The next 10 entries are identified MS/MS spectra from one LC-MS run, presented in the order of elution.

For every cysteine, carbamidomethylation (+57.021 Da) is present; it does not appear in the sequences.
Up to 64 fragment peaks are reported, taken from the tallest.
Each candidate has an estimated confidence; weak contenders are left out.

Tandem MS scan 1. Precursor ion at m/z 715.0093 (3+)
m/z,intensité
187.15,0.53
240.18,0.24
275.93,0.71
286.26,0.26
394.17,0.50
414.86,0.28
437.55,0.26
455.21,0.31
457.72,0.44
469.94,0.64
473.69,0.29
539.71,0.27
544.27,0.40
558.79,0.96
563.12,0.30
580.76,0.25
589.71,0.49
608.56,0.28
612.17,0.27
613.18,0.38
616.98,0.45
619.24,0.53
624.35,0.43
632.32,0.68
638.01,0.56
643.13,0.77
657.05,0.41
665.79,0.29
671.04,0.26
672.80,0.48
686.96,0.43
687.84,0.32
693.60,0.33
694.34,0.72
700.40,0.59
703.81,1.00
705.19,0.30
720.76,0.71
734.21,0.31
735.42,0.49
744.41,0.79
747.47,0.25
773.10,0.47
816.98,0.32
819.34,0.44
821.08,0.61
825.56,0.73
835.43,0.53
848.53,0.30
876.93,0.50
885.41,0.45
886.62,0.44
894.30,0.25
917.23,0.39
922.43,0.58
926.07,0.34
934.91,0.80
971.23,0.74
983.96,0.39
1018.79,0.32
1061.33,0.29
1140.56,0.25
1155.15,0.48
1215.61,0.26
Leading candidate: TIAAHREGEGQTGTGGQTDTR
Est. probability: 90%
Formula: C84H139N31O35 | Monoisotopic mass: 2142.0050 Da | Order taken from the database: T1-A3, E7-E9, G10-G13, T14-T18, T20-R21
Fragment matches:
- a2, 187.15
- y2, 275.93
- b3, 286.26
- y12-H2O++, 580.76
- y12++, 589.71
- y7 or b15++, 734.21
- y15++, 747.47
- y16++, 825.56
- y8, 835.43
- b18++, 876.93
- y17++, 894.30
- b19++, 934.91

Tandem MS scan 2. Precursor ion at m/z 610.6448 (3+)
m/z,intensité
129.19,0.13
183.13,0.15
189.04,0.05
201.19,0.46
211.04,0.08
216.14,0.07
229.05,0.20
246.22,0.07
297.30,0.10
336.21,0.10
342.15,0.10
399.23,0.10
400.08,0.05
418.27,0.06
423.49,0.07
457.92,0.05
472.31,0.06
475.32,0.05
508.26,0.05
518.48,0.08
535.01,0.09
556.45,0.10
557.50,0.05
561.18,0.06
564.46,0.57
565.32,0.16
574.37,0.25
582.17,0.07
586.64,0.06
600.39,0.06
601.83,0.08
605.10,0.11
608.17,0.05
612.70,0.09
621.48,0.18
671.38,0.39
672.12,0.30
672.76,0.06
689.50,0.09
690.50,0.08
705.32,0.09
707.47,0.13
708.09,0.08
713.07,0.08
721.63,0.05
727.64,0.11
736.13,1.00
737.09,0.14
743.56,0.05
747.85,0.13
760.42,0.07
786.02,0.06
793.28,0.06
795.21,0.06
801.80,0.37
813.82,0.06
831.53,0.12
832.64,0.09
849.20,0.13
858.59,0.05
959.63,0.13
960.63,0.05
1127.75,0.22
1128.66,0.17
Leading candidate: EVMGATNPAQAADGTIRK
Est. probability: 99%
Formula: C75H128N24O27S | Monoisotopic mass: 1828.9101 Da | Protein match: Nucleoside diphosphate kinase (ndk, A9W4A4) | Protein's organism: Methylorubrum extorquens | Order taken from the database: E1-V2, P8-A9, G14-K18
Fragment matches:
- y1-H2O, 129.19
- a2, 201.19
- b2, 229.05
- b3-H2O, 342.15
- b4-H2O or y3-NH3, 399.23
- y16+++, 535.01
- y5-H2O, 556.45
- y11++, 564.46
- y5, 574.37
- p-H2O+++, 605.10
- y12++, 621.48
- y13++, 672.12
- y6, 689.50
- y14++, 707.47
- y15++, 736.13
- y7, 760.42
- y16++, 801.80
- y8, 831.53
- y9, 959.63
- y9 iso1, 960.63
- y11, 1127.75
- y11 iso1, 1128.66

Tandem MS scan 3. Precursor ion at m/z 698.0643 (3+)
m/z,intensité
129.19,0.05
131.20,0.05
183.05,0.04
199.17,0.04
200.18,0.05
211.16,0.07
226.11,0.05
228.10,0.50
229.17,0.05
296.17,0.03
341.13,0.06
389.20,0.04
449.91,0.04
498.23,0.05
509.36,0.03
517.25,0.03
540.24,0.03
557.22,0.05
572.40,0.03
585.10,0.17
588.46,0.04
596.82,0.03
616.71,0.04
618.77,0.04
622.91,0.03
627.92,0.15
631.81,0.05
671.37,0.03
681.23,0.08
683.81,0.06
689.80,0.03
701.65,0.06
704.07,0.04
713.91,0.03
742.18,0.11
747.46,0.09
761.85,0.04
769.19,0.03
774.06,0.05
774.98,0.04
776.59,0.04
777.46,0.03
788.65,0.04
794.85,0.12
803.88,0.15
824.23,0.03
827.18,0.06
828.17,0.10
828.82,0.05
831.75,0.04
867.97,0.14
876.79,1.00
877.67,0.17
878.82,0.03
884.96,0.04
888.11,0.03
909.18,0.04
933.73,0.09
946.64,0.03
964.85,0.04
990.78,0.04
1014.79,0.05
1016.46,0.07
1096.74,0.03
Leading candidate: LNLPTALDSAHQSKLDKLK
Est. probability: 99%
Formula: C92H158N26O29 | Monoisotopic mass: 2091.1688 Da | Protein match: DUF305 domain-containing protein (BK022_13360, A0A1S1P4R1) | Protein's organism: Methylorubrum extorquens | Order taken from the database: L1-N2, T5-A6, L7-D8, S9-A10, H11-K19
Fragment matches:
- a2, 200.18
- b2-NH3, 211.16
- b2, 228.10
- b3, 341.13
- y11++, 627.92
- y13++, 742.18
- y15++, 828.17
- y16-NH3++ or y16-H2O++, 867.97
- y16++, 876.79
- y9, 1096.74

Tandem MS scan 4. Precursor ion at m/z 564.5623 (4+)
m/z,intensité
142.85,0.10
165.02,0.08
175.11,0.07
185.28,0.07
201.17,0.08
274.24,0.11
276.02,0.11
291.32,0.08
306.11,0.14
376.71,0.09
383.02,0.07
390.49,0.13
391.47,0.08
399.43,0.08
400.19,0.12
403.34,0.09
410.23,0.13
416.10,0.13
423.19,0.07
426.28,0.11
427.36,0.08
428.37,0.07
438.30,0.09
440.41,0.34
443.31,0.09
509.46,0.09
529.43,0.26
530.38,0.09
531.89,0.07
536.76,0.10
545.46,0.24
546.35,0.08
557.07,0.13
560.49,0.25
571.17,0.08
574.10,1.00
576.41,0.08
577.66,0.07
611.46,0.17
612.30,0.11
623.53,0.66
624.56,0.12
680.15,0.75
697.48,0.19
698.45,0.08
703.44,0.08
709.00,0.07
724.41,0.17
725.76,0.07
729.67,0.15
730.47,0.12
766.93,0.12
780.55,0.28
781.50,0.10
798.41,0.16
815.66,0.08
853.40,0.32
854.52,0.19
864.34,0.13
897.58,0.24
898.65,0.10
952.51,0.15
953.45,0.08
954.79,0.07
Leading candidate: RPSSTPATVLVGHDLIHAEVR
Est. probability: 99%
Formula: C98H163N31O30 | Monoisotopic mass: 2254.2182 Da | Order taken from the database: R1-T5, D14-L15, H17-A18
Fragment matches:
- y1, 175.11
- y2, 274.24
- y10+++, 383.02
- y3, 403.34
- y11+++, 416.10
- b5, 529.43
- b5 iso1, 530.38
- y9++, 545.46
- p-H2O++++, 560.49
- y10++, 574.10
- y5, 611.46
- y11++, 623.53
- y12++, 680.15
- b7, 697.48
- b7 iso1, 698.45
- y6, 724.41
- y13++, 729.67
- b8, 798.41
- y15++, 815.66
- y16++, 864.34
- b9, 897.58
- b9 iso1, 898.65
- y8, 952.51
- y8 iso1, 953.45

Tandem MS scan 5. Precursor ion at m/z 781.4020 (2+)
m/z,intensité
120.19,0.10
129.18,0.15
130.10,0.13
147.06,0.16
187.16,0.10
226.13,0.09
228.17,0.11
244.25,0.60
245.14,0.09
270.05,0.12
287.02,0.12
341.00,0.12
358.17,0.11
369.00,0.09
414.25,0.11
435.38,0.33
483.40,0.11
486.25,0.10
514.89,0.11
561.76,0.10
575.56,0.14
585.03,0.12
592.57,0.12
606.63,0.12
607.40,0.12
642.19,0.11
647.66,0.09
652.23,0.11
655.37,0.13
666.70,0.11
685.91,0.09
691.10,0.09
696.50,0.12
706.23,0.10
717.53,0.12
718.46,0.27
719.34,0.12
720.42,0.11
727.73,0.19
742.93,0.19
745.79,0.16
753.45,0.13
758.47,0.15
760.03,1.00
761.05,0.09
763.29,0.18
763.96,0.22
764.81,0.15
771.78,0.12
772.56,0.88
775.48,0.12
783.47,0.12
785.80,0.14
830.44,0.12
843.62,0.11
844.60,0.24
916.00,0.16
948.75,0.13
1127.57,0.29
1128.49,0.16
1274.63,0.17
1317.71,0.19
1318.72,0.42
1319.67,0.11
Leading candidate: ARGEAELSTPDFIR
Est. probability: 95%
Formula: C67H108N20O23 | Monoisotopic mass: 1560.7896 Da | Protein match: Fe-S cluster assembly ATPase SufC (sufC, A0A1S1P444) | Protein's organism: Methylorubrum extorquens | Order taken from the database: A1-R2, G3-E4, A5-E6, L7-T9, P10-D11, I13-R14
Fragment matches:
- imm F, 120.19
- b2, 228.17
- b4, 414.25
- y3, 435.38
- y5, 647.66
- p-H2O++, 772.56
- y8, 948.75
- b11, 1127.57
- b11 iso1, 1128.49
- b12, 1274.63
- y12-NH3, 1317.71

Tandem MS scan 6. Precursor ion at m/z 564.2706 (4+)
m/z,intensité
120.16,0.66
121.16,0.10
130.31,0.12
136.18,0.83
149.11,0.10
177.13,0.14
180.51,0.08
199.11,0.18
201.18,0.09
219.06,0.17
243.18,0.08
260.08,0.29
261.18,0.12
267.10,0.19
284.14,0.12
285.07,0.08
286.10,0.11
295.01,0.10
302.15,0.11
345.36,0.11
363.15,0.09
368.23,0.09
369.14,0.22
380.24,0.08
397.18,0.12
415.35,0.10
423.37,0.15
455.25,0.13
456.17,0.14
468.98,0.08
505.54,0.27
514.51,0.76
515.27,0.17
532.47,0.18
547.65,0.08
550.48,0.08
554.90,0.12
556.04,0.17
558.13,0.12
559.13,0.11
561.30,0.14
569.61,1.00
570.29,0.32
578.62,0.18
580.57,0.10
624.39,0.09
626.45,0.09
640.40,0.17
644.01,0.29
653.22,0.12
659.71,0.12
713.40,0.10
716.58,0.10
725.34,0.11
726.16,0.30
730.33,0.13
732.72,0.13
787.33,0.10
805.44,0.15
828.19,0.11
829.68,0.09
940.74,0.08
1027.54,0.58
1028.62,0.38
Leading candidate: EGDLADGFYMQPTVFKGHNK
Est. probability: 99%
Formula: C101H148N26O31S | Monoisotopic mass: 2253.0525 Da | Protein match: Aldehyde dehydrogenase (aldA, A0A1S1P1Q5) | Protein's organism: Methylorubrum extorquens | Order taken from the database: E1-D3, L4-F8, P12-V14, F15-K16, G17-K20
Fragment matches:
- imm F, 120.16
- imm Y, 136.18
- y2-H2O, 243.18
- b3-H2O, 284.14
- b3, 302.15
- b4-H2O, 397.18
- b4 or y7++, 415.35
- y4, 455.25
- y9++, 514.51
- b10++, 550.48
- y10++, 578.62
- y11++, 644.01
- b13++ or y6-NH3, 713.40
- y12++, 725.34
- y6, 730.33
- b8-H2O, 787.33
- b8, 805.44
- y9, 1027.54
- y9 iso1, 1028.62

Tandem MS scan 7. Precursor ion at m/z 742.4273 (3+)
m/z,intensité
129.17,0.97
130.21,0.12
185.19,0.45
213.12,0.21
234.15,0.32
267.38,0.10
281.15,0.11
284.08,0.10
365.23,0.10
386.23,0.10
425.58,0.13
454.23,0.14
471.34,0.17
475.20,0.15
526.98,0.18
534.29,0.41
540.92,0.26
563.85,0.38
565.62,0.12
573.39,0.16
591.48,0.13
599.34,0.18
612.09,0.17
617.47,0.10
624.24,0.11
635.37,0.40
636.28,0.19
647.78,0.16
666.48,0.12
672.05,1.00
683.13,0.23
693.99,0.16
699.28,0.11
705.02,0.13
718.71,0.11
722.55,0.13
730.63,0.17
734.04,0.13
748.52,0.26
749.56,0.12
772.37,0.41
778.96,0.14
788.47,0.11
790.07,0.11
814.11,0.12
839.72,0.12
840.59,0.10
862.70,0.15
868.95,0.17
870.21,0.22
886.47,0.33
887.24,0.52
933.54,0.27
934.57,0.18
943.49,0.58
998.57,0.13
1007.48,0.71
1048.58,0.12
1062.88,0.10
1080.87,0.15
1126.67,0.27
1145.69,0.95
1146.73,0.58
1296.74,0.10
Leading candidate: IVKLNDGVKLPDANITPVYR
Est. probability: 99%
Formula: C101H169N27O29 | Monoisotopic mass: 2224.2580 Da | Order taken from the database: N5-D6, G7-V8, K9-L10, A13-N14, P17-R20
Fragment matches:
- a2, 185.19
- b2, 213.12
- b4, 454.23
- y4, 534.29
- b10++, 540.92
- y10++, 573.39
- y5, 635.37
- y5 iso1, 636.28
- y18+++, 672.05
- y12++, 693.99
- y19+++, 705.02
- b14-H2O++, 730.63
- y6, 748.52
- y6 iso1, 749.56
- y14++, 772.37
- y16++, 886.47
- y8, 933.54
- y8 iso1, 934.57
- y17++, 943.49
- y18++, 1007.48
- y9, 1048.58
- y10, 1145.69
- y10 iso1, 1146.73

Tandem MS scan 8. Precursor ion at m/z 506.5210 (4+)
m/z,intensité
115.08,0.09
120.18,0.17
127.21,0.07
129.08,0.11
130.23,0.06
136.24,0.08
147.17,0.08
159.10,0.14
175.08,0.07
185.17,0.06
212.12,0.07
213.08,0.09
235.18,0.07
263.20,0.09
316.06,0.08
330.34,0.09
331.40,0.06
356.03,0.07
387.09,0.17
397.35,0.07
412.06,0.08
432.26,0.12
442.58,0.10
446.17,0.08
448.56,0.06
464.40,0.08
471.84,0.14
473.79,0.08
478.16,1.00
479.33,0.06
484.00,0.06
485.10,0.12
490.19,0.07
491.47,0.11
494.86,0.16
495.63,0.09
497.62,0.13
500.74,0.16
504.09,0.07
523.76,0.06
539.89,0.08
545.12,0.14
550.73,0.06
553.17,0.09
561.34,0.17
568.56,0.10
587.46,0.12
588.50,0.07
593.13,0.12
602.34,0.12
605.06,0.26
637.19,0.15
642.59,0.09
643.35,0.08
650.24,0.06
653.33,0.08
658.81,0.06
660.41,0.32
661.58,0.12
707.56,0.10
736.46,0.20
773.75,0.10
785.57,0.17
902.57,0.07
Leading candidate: GGPNKVGPDLWEIVEREK
Est. probability: 99%
Formula: C90H143N25O28 | Monoisotopic mass: 2022.0534 Da | Order taken from the database: N4-K5, V6-P8, L10-W11, E12-I13, R16-E17
Fragment matches:
- b2, 115.08
- y1, 147.17
- imm W, 159.10
- b3, 212.12
- b9++, 412.06
- y3, 432.26
- y4, 561.34
- y10++, 658.81
- y5, 660.41
- y5 iso1, 661.58
- y11++ or b8, 707.56
- y13++, 785.57
- y7, 902.57

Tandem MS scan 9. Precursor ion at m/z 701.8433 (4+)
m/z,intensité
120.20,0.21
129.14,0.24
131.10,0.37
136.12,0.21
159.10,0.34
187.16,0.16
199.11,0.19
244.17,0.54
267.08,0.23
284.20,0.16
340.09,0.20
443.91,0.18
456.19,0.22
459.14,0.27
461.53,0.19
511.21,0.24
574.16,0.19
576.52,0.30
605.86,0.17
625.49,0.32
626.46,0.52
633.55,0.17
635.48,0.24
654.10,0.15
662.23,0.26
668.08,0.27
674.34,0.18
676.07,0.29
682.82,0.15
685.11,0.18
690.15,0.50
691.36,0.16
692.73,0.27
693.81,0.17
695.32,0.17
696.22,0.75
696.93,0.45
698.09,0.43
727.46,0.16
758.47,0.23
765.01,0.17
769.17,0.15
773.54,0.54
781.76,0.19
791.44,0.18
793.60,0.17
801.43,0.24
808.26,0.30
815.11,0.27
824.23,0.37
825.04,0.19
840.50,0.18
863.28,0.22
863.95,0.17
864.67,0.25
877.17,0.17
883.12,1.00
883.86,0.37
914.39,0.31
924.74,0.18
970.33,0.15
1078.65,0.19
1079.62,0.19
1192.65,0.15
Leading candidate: SAGGMEDMKGDMGGSAAVVGTLHALASRK
Est. probability: 99%
Formula: C114H194N36O40S3 | Monoisotopic mass: 2803.3415 Da | Protein match: Probable cytosol aminopeptidase (pepA, A9VXD6) | Protein's organism: Methylorubrum extorquens | Order taken from the database: S1-A2, G3-K9, G10-M12, G13-A17, V18-A24, A26-K29
Fragment matches:
- y1-H2O, 129.14
- a2, 131.10
- b2, 159.10
- y4, 461.53
- y5, 574.16
- b12++, 605.86
- y12++, 626.46
- y20+++, 633.55
- y18++ or y26+++, 863.95
- y27+++, 883.12

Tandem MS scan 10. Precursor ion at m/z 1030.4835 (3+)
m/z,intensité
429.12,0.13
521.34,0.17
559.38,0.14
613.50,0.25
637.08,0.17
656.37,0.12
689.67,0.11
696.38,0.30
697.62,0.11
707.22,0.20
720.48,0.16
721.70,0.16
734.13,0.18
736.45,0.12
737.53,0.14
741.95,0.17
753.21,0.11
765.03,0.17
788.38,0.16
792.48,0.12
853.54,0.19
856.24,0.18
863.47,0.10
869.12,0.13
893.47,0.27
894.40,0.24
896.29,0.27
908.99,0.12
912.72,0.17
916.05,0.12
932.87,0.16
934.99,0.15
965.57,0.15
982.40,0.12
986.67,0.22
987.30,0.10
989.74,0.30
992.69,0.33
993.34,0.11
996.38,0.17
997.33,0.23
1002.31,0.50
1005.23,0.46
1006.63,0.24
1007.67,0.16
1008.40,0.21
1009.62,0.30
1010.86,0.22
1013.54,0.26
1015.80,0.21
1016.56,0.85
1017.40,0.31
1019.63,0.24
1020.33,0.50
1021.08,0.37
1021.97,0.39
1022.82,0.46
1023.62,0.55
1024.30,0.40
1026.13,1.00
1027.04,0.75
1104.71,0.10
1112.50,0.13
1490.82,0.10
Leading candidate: HLDMGQGNTTGLTTILADELDADWSQMR
Est. probability: 90%
Formula: C129H205N37O47S2 | Monoisotopic mass: 3088.4230 Da | Protein match: Twin-arginine translocation pathway signal protein (BK022_15520, A0A1S1P4H0) | Protein's organism: Methylorubrum extorquens | Order taken from the database: H1-N8, T9-G11, T13-L20, A22-D23, S25-R28
Fragment matches:
- y4, 521.34
- b12++, 613.50
- y5, 707.22
- b8, 853.54
- y7, 893.47
- y16++, 932.87
- y17++, 989.74
- y8, 1008.40
- b11, 1112.50

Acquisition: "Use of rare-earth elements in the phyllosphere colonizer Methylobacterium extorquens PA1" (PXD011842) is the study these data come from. The sample originates from Methylorubrum extorquens PA1. Cells lysed in 8 M urea by sonication, reduced with TCEP, alkylated with iodoacetamide, trypsin-digested, C18-desalted; nanoLC on a 50 cm EASY-Spray C18 column, Orbitrap Fusion DDA top-speed with HCD and ion-trap MS2. Experimental condition: strain: PA1; material: bacterial cells; setting: in planta (Arabidopsis thaliana phyllosphere). The enzyme used for digestion was trypsin. These are HCD spectra acquired on Orbitrap Fusion. Low-resolution MS/MS; allow 0.5 m/z on fragment masses.